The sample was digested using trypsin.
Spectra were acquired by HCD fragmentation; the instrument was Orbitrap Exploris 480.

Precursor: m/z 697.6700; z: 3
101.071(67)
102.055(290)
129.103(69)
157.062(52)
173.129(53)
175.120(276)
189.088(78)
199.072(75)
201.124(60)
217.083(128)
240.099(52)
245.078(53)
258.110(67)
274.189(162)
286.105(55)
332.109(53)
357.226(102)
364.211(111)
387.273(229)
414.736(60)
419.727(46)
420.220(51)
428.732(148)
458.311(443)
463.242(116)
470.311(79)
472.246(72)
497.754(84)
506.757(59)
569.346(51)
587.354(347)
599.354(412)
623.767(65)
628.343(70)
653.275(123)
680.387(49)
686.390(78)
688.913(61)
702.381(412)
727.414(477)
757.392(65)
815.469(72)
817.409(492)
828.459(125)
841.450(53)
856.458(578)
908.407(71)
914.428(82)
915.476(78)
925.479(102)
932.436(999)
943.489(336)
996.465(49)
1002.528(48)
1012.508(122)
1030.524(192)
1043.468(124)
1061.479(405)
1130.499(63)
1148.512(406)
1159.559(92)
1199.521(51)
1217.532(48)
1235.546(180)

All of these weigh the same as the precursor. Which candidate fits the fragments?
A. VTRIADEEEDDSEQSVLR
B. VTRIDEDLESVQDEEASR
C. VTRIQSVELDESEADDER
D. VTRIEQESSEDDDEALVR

Chosen: D (VTRIEQESSEDDDEALVR).

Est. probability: 99%
Marked peaks: immonium Q 101.071, immonium E 102.055, a2 173.129, y1 175.120, internal-ES-CO 189.088, internal-ES-H2O 199.072, b2 201.124, internal-ES 217.083, internal-EQ-H2O 240.099, internal-ED 245.078, internal-EQ 258.110, y2 274.189, internal-SED 332.109, b3 357.226, b6++ 364.211, y3 387.273, b7-H2O++ 419.727, b7-NH3++ 420.220, b7++ 428.732, y4 458.311, b8-H2O++ 463.242, b4 470.311, b8++ 472.246, b9-H2O++ 506.757, y5-H2O 569.346, y5 587.354, b5 599.354, y6 702.381, b6 727.414, y7 817.409, a7 828.459, b7 856.458, y8-H2O 914.428, b8-H2O 925.479, y8 932.436, b8 943.489, y17++ 996.465, a9 1002.528, b9-H2O 1012.508, b9 1030.524, y9-H2O 1043.468, y9 1061.479, y10-H2O 1130.499, y10 1148.512, b10 1159.559, y11-H2O 1217.532, y11 1235.546